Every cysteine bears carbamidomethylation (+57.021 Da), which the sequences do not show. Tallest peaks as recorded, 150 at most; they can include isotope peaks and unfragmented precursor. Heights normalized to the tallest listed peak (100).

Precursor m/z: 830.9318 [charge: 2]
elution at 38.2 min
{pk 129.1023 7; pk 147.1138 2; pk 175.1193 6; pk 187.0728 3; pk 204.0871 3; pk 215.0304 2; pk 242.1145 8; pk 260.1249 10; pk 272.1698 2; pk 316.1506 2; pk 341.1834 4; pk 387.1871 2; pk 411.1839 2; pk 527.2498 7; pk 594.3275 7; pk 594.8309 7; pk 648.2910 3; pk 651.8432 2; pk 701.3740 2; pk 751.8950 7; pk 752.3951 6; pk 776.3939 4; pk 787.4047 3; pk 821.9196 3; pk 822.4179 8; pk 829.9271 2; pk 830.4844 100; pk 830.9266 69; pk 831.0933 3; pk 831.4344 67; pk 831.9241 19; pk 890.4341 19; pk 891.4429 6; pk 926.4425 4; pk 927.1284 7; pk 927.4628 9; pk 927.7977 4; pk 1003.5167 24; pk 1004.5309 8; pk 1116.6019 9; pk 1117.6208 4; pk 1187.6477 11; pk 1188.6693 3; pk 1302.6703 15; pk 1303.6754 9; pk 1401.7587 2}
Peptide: SATVDALINKENTER - confident, 99%
PTMs: none
Formula: C68H117N21O27
Precursor error: +3.8 ppm
Intensity explained: 64%
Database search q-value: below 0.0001
Species: Nasonia vitripennis
Order taken from the database: E11-E14
Peak labels: y1+ at 175.1193, DA internal at 187.0728, b3-H2O+ at 242.1145, b3+ at 260.1249, TVD internal at 316.1506, b4-H2O+ at 341.1834, ATVD internal at 387.1871, b6-H2O+ at 527.2498, y10++ at 594.3275, y10++ 13C at 594.8309, y5+ at 648.2910, y11++ at 651.8432, y12++ at 701.3740, y13++ at 751.8950, y13++ 13C at 752.3951, y6+ at 776.3939, y14++ at 787.4047, p-H2O++ at 821.9196, p-NH3++ at 822.4179, p++ at 830.9266, p++ 13C at 831.4344, y7+ at 890.4341, y7+ 13C at 891.4429, y8+ at 1003.5167, y9+ at 1116.6019, y10+ at 1187.6477, y11+ at 1302.6703, y11+ 13C at 1303.6754, y12+ at 1401.7587

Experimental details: Taxon: Nasonia vitripennis. Enzyme used for proteolysis: trypsin. Acquisition was done on Q Exactive HF.